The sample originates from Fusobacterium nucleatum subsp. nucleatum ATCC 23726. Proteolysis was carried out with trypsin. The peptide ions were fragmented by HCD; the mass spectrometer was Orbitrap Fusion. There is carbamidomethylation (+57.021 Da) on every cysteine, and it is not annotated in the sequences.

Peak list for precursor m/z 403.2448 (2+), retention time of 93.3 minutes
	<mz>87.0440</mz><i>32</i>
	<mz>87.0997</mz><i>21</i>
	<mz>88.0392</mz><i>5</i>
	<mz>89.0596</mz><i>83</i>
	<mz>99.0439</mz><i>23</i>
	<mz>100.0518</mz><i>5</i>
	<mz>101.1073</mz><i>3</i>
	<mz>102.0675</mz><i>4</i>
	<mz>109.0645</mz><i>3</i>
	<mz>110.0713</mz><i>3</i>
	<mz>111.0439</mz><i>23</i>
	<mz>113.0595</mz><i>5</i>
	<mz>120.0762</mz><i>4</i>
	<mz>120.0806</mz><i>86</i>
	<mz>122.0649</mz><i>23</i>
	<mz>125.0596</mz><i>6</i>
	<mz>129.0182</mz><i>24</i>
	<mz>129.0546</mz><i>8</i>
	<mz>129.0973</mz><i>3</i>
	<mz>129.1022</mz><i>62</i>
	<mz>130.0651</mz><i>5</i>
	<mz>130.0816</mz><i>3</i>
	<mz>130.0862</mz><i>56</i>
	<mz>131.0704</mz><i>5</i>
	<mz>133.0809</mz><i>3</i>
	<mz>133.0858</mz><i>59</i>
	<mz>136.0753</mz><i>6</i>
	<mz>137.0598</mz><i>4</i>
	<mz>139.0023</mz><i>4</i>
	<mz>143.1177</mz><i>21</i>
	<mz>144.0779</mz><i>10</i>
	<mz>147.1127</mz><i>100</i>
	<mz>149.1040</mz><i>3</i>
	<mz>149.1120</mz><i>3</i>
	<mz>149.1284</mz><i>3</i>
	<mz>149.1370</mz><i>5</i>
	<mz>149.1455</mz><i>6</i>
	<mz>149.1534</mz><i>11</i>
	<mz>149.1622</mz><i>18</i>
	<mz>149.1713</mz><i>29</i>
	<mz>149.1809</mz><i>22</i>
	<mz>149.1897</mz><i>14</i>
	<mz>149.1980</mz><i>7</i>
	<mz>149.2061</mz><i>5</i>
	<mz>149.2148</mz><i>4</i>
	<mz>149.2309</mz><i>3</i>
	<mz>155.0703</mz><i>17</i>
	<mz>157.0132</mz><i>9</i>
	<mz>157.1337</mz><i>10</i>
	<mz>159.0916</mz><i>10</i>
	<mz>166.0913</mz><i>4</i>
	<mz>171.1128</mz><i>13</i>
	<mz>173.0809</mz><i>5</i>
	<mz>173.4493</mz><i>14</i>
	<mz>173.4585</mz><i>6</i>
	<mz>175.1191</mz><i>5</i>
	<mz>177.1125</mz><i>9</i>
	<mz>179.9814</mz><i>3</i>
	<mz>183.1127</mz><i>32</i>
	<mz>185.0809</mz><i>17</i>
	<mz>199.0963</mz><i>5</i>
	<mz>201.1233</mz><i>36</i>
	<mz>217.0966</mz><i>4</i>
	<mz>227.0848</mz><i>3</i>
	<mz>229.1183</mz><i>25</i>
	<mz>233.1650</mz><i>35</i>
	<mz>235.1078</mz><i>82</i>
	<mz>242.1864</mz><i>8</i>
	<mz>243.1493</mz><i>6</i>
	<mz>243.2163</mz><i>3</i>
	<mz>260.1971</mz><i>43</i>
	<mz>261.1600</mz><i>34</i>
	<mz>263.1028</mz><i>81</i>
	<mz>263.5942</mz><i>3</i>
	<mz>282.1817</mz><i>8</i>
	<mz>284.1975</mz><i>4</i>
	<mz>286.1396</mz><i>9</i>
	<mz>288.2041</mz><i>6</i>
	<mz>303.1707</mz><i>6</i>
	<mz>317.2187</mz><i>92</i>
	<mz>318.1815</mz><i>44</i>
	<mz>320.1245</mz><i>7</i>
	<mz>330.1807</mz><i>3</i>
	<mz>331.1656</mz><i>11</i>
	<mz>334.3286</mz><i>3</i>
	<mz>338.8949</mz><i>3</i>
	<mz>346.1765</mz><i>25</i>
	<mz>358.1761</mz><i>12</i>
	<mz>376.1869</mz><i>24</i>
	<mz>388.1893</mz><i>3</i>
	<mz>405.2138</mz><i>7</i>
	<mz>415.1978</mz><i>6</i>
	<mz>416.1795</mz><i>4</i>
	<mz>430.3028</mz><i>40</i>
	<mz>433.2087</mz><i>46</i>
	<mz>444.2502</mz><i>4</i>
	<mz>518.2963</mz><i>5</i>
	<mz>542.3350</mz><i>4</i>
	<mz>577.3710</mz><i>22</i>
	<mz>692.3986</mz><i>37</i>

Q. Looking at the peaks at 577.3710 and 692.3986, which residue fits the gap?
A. The spacing comes out at 115.0276. That corresponds to aspartate (D), residue mass 115.0269.

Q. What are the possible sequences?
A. IDFLGLK
Estimated probability: 0.99

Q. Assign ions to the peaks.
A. 88.0392 -> imm D, 101.1073 -> imm K, 120.0806 -> imm F, 129.1022 -> y1-H2O, 130.0862 -> y1-NH3, 147.1127 -> y1, 201.1233 -> a2, 229.1183 -> b2, 242.1864 -> y2-H2O, 260.1971 -> y2, 284.1975 -> LGL internal, 317.2187 -> y3, 318.1815 -> FLG internal, 358.1761 -> b3-H2O, 376.1869 -> b3, 430.3028 -> y4, 433.2087 -> DFLG internal, 577.3710 -> y5, 692.3986 -> y6

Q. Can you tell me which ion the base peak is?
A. The ion at m/z 147.1127 is y1, corresponding to the last residue (K), charge 1+.

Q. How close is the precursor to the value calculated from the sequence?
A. Expected m/z 403.2445; deviation +0.6 ppm.

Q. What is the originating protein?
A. DNA-directed DNA polymerase (dnaE, D5RAV6), residues 545 to 551.